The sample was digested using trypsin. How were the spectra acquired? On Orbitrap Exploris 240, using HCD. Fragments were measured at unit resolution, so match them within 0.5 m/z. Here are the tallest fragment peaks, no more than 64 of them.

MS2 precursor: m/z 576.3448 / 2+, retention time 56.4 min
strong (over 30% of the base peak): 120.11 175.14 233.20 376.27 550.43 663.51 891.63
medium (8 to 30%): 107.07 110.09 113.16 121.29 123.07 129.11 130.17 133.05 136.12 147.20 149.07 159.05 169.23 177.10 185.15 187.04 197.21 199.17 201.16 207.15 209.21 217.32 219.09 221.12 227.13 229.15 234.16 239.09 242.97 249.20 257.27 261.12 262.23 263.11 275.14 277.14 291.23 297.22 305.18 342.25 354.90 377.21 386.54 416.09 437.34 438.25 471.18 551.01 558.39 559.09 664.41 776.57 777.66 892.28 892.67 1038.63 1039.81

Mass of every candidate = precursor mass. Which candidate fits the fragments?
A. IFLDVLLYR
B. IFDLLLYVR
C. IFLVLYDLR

It's B: IFDLLLYVR. Matching the b and y ions to the spectrum gives 5 for A, 9 for B and 4 for C.

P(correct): 99%
Labelled peaks: 120.11 imm F | 136.12 imm Y | 175.14 y1 | 233.20 a2 | 257.27 y2-NH3 | 261.12 b2 | 376.27 b3 | 377.21 b3 13C | 437.34 y3 | 550.43 y4 | 663.51 y5 | 776.57 y6 | 777.66 y6 13C | 891.63 y7 | 1038.63 y8